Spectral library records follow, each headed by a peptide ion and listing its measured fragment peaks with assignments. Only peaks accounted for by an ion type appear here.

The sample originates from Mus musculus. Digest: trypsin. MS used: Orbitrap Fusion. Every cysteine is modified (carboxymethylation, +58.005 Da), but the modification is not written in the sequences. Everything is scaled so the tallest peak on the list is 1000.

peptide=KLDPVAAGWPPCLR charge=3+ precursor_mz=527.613
643.3237, 1000 (y5)
159.0919, 592 (immonium W)
546.2708, 541 (y4)
322.1661, 533 (y5^2)
752.4283, 384 (b8)
921.4919, 270 (b9-17)
624.3712, 125 (b6)
938.5061, 116 (b9)
175.1193, 108 (y1)
461.2509, 95 (b9-17^2)
695.4093, 80 (b7)
357.2150, 71 (b3)
213.0870, 71 (internal-DP)
886.4291, 65 (y7)
216.1132, 62 (internal-GW-28)
244.1076, 55 (internal-GW)
553.3366, 53 (b5)
273.6396, 45 (y4^2)
449.2178, 42 (y3)
268.1661, 39 (b5-18^2)
626.3008, 38 (y5-17)
910.5172, 34 (a9)
Probability: 0.99